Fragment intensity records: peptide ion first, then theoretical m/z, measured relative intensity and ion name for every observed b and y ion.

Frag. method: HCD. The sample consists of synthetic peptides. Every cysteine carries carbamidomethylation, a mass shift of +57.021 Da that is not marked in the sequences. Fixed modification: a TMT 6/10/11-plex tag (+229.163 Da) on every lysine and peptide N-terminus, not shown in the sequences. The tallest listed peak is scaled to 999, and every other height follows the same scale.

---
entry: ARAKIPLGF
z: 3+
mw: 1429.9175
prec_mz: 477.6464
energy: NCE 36
moz: [166.086,223.108,229.158,301.207,336.192,433.245,443.305,457.308,499.847,528.346,546.329,548.374,565.866,604.916,633.427,974.624]
relInt: [999,577,192,115,115,768,269,77,384,230,38,307,230,307,230,77]
annotation: ["y1","y2","b2++","b1","y3","y4","b4++","b2","b5++","b3","y5","b6++","y8++","b7++","b8++","y7"]

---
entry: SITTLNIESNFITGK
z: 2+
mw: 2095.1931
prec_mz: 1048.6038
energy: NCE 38
moz: [317.202,376.276,430.286,433.297,531.334,534.345,632.382,647.429,745.466,794.497,859.509,908.540,972.593,995.572,1101.635,1124.615,1188.667,1237.699,1302.710,1351.742,1449.779,1464.826,1565.874]
relInt: [999,330,599,709,569,999,689,420,529,260,979,210,370,340,270,360,110,150,180,190,90,80,80]
annotation: ["b1","y1","b2","y2","b3","y3","b4","y4","b5","y5","b6","y6","b7","y7","b8","y8","b9","y9","b10","y10","b11","y11","y12"]

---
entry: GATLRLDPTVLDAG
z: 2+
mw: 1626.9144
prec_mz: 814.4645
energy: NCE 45
moz: [147.076,262.103,287.192,358.229,459.276,478.790,527.316,572.361,577.840,627.374,728.462,741.430,841.546,956.573,1154.673]
relInt: [60,20,120,180,440,999,40,230,50,20,90,20,20,100,10]
annotation: ["y2","y3","b1","b2","b3","b7++","b8++","b4","b9++","b10++","b5","b12++","b6","b7","b9"]

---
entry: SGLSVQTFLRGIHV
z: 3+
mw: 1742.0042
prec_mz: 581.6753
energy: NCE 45
moz: [255.145,317.202,374.224,487.308,574.340,581.352,659.888,673.408,688.398,801.467,841.504,902.514,942.552,1070.611]
relInt: [390,140,390,679,999,100,280,260,330,130,80,110,160,90]
annotation: ["y2","b1","b2","b3","b4","y5","b10++","b5","b11++","b6","y7","b7","y8","y9"]

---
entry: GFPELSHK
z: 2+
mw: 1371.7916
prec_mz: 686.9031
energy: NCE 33
moz: [287.192,376.276,434.260,470.277,513.335,531.313,543.811,600.367,660.355,713.451,773.440,842.493,860.472,939.546,997.530,1086.615]
relInt: [500,919,999,220,470,40,80,440,440,280,250,130,230,899,130,80]
annotation: ["b1","y1","b2","y6++","y2","b3","y7++","y3","b4","y4","b5","y5","b6","y6","b7","y7"]

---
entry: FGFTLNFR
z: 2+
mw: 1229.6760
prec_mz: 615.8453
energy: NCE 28
moz: [175.119,322.187,377.239,434.260,436.230,549.314,581.328,650.362,682.376,795.460,797.430,854.452,909.503,1056.572]
relInt: [799,150,460,250,90,110,470,180,869,649,170,889,999,350]
annotation: ["y1","y2","b1","b2","y3","y4","b3","y5","b4","b5","y6","y7","b6","b7"]

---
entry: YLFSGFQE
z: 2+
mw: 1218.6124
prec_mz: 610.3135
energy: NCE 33
moz: [148.060,276.119,393.234,506.318,653.386,740.418,797.440,944.508]
relInt: [100,110,100,190,190,190,999,260]
annotation: ["y1","y2","b1","b2","b3","b4","b5","b6"]

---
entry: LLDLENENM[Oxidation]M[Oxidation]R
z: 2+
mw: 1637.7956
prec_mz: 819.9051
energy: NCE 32
moz: [175.119,322.154,343.254,456.338,571.365,583.233,684.449,813.492,826.318,927.535,955.361,1056.578,1068.445,1170.620,1183.472,1296.556,1317.656,1464.691]
relInt: [200,40,509,250,999,40,170,300,40,120,30,220,100,140,40,50,30,20]
annotation: ["y1","y2","b1","b2","b3","y4","b4","b5","y6","b6","y7","b7","y8","b8","y9","y10","b9","b10"]